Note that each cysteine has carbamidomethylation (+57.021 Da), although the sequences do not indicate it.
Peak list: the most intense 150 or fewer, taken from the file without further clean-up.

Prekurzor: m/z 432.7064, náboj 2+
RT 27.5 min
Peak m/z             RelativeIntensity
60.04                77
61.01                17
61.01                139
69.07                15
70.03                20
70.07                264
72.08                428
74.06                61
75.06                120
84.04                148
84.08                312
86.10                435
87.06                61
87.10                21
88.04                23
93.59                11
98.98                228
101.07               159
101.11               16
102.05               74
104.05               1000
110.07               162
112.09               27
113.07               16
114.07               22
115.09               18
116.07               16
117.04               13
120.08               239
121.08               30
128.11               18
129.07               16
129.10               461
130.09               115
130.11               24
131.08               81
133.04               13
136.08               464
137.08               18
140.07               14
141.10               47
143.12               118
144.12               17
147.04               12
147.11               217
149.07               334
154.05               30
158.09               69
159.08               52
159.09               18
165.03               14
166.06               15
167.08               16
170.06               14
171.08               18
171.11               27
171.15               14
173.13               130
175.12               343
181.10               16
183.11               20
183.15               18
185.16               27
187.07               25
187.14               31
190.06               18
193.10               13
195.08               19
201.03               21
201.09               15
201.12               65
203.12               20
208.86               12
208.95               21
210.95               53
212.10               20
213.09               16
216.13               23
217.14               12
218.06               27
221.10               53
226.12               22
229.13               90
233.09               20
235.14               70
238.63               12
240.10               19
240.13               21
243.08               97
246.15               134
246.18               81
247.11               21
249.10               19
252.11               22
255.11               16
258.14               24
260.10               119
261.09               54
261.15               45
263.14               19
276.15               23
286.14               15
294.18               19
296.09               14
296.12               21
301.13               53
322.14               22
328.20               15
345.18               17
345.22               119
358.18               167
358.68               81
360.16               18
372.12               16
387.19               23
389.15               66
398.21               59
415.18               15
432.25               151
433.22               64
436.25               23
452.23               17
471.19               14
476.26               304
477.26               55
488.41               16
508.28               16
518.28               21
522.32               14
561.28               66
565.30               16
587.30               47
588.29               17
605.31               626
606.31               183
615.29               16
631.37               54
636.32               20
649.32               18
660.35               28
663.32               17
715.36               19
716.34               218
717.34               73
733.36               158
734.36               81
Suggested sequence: MQEMVAR (confidence 99%)
Modifications: none
Molecular formula: C34H61N11O11S2
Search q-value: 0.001
Protein match: SEPT2 (MEDL_3135, A0A8S3PX86)
Protein positions: 579-585
Observed mass: 863.398 Da
Fragment ions:
72.08: Imm-V
84.04: Imm-E-H2O
101.07: Imm-Q
102.05: Imm-E
104.05: Imm-M
112.09: Imm-R-NH3
158.09: y1-NH3
175.12: y1
229.13: y2-NH3
238.63: y4²⁺
243.08: b2-NH3
246.15: y2
260.10: b2
328.20: y3-NH3
345.22: y3
358.18: y6-H2O²⁺
358.68: y6-H2O²⁺ M+1
360.16: int EMV
372.12: b3-NH3
389.15: b3
476.26: y4
477.26: y4 M+1
587.30: y5-H2O
605.31: y5
606.31: y5 M+1
715.36: y6-H2O
716.34: y6-NH3
717.34: y6-NH3 M+1
733.36: y6
734.36: y6 M+1

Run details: The origin of the sample is Mytilus edulis. Conditions of this sample: material: digestive gland mitochondria; extract: phosphoprotein enrichment; treatment: normoxic control. Protein digestion was performed with trypsin. Instrument = Q Exactive.